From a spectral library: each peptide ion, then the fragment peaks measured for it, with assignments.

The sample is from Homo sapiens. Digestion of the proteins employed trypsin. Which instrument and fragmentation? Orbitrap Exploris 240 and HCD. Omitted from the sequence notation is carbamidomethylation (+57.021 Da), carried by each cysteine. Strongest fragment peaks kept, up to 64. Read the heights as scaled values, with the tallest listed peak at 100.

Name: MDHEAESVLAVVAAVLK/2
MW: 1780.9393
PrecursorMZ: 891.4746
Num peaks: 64
156.077 32
157.134 20
159.077 19
171.113 16 int AV
175.119 27
183.149 20
185.166 21
187.071 35
201.123 17
211.144 20
215.140 17
242.152 21 int VAA
242.185 17 y2-H2O
260.197 54 y2
267.111 28 int HE
281.136 15
316.115 25
359.265 24 y3
366.124 35 b3-H2O
384.134 100 b3
410.131 20
430.303 20 y4
485.181 30 a4
501.339 39 y5
506.722 19 b9++
513.174 72 b4
533.236 35 b10-H2O++
542.242 51 b10++
550.235 14
566.202 18 b5-H2O
584.215 57 b5
591.775 79 b11++
592.284 36
599.339 18
600.411 37 y6
624.401 17
641.311 60 b12++
676.831 25 b13++
699.477 25 y7
713.259 59 b6
726.356 25
737.320 24
737.823 29
768.441 54 y15++
770.517 35 y8
782.293 22
800.293 21 b7
825.946 19 y16++
864.495 18
873.433 17
881.353 49 b8-H2O
883.601 44 y9
899.365 36 b8
1012.430 30 b9
1069.699 35 y11
1072.593 27
1083.472 83 b10
1129.148 29
1182.558 54 b11
1198.739 39 y12
1269.800 69 y13
1270.779 29
1281.622 20 b12
1398.826 30 y14
Conf.: 99%